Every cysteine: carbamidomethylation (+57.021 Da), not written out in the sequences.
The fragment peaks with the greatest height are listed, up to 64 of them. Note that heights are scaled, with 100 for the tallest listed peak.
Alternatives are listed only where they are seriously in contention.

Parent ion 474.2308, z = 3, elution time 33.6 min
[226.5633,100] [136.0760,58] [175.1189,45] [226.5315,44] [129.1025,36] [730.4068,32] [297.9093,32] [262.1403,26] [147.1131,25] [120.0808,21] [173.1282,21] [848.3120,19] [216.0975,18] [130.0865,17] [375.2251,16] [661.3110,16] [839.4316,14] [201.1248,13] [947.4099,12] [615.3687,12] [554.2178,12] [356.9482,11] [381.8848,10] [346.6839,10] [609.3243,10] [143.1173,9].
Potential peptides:
* VSEEHAMYVLDK, very high
Modified residues: none | Chemical formula: C62H97N15O21S | Matched intensity: 33% | Cleavages seen: 5 of 11 | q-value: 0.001 | Source protein: Serine/threonine-protein phosphatase (FOMPIDRAFT_73079, S8EKY3) | Measured neutral mass: 1419.671 Da
Peak labels:
129.1025	y1-H2O
130.0865	y1-NH3
136.0760	imm. Y
147.1131	y1
262.1403	y2
375.2251	y3
661.3110	y11²⁺
839.4316	y7

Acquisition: Source species: Fomitopsis pinicola. The digest was prepared with trypsin. Instrument used: Orbitrap Exploris 480.